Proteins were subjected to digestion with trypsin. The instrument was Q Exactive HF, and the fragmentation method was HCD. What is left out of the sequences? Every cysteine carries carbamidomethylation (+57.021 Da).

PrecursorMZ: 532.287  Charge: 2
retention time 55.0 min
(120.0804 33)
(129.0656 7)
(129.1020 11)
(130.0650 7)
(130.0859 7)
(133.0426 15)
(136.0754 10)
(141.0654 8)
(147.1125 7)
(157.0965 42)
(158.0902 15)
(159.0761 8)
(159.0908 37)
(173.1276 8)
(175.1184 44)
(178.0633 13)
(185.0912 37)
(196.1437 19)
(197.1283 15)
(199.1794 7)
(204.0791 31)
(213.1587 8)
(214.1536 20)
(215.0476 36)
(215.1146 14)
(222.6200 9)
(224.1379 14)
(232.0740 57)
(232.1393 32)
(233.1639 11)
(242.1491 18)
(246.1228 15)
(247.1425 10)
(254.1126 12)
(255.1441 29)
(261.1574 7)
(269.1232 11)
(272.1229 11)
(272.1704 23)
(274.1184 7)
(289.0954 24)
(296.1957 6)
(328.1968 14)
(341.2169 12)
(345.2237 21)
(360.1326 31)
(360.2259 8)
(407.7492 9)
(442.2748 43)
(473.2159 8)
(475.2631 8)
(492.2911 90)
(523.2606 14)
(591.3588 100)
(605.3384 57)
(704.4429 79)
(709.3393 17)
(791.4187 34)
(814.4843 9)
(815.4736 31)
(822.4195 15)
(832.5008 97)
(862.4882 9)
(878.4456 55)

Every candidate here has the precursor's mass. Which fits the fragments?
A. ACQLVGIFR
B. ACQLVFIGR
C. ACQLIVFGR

Pick B, ACQLVFIGR. Matched fragment ions of the b and y series: 8 for A, 10 for B and 8 for C.

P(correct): 99%
Fragment annotation: 591.3588 -> y5, 832.5008 -> y7, 492.2911 -> y4, 704.4429 -> y6, 232.0740 -> b2, 175.1184 -> y1, 120.0804 -> immonium F, 232.1393 -> y2, 204.0791 -> a2, 360.1326 -> b3, 815.4736 -> y7-NH3, 289.0954 -> int. CQ, 345.2237 -> y3, 214.1536 -> int. QL-CO, 242.1491 -> int. QL, 133.0426 -> immonium C(cam), 158.0902 -> y1-NH3, 328.1968 -> y3-NH3, 215.1146 -> y2-NH3, 341.2169 -> int. QLV, 233.1639 -> int. FI-CO, 247.1425 -> int. VF, 473.2159 -> b4, 213.1587 -> int. LV, 360.2259 -> int. LVF, 475.2631 -> y4-NH3, 261.1574 -> int. FI
Apparently also in the isolation window: SPSWYGIPR/2 at m/z 531.77, with 185.0912 -> b2, 272.1229 -> b3, 272.1704 -> y2, 442.2748 -> y4, 605.3384 -> y5, 791.4187 -> y6, 878.4456 -> y7